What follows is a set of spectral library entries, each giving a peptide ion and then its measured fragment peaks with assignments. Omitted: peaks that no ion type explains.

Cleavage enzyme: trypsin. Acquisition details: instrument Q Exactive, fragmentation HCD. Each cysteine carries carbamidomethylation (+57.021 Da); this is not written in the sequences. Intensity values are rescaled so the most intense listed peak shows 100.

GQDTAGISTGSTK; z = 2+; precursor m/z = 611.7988
101.071 13 imm Q
129.066 21 internal AG
129.103 16 y1-H2O+
147.113 12 y1+
169.061 42 b2-NH3+
186.088 62 b2+
217.083 14 internal DT
248.161 8 y2+
284.088 25 b3-NH3+
301.115 20 b3+
392.215 17 y4+
493.262 17 y5+
580.294 63 y6+
693.378 19 y7+
750.399 100 y8+
821.436 55 y9+
922.483 40 y10+
1019.497 12 y11-H2O+
1037.514 73 y11+
Est. probability: 99%

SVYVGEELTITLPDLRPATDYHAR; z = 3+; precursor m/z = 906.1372
110.071 10 imm H
136.076 96 imm Y
159.113 21 a2+
175.120 22 y1+
187.108 27 b2+
235.144 20 internal VY-CO
263.139 14 internal VY
350.173 48 b3+
546.281 26 y4+
600.319 42 y10++
762.892 11 y13++
813.425 41 y14++
869.964 23 y15++
920.494 54 y16++
977.032 38 y17++
978.024 17 b18++
1041.555 27 y18++
1106.065 15 y19++
1106.575 22 y19++ isotope
1134.594 100 y20++
1184.123 36 y21++
Est. probability: 99%

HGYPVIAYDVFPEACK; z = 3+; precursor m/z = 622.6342
110.072 7 imm H
120.081 37 imm F
136.076 66 imm Y
147.113 6 y1+
195.088 7 b2+
207.113 11 internal AY-CO
227.103 5 internal PE
235.108 6 internal AY
279.098 20 internal YD
298.140 13 internal PEA
302.642 12 y5++
307.144 21 y2+
334.183 9 b6++
340.140 8 b3-H2O+
350.134 17 internal AYD
358.152 34 b3+
369.701 11 b7++
378.180 24 y3+
458.173 7 internal PEAC
507.225 7 y4+
526.277 6 a5+
554.273 56 b5+
604.277 100 y5+
639.364 8 a6+
667.357 51 b6+
710.399 7 a7+
738.395 44 b7+
751.346 46 y6+
850.414 13 y7+
965.441 19 y8+
1016.486 29 b9+
1115.552 8 b10+
1128.505 10 y9+
Est. probability: 99%

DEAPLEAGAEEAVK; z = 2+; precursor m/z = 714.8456
129.103 15 y1-H2O+
130.087 9 y1-NH3+
147.113 22 y1+
169.098 11 internal AP
183.149 46 internal PL-CO
211.144 36 internal PL
217.082 32 a2+
245.077 100 b2+
316.114 20 b3+
340.187 26 internal PLE
413.169 7 b4+
446.260 7 y4+
557.294 77 y11++
592.809 12 y12++
646.335 8 y6+
703.363 39 y7+
774.400 49 y8+
885.424 9 y9-H2O+
903.443 59 y9+
1016.528 25 y10+
1113.580 62 y11+
Est. probability: 99%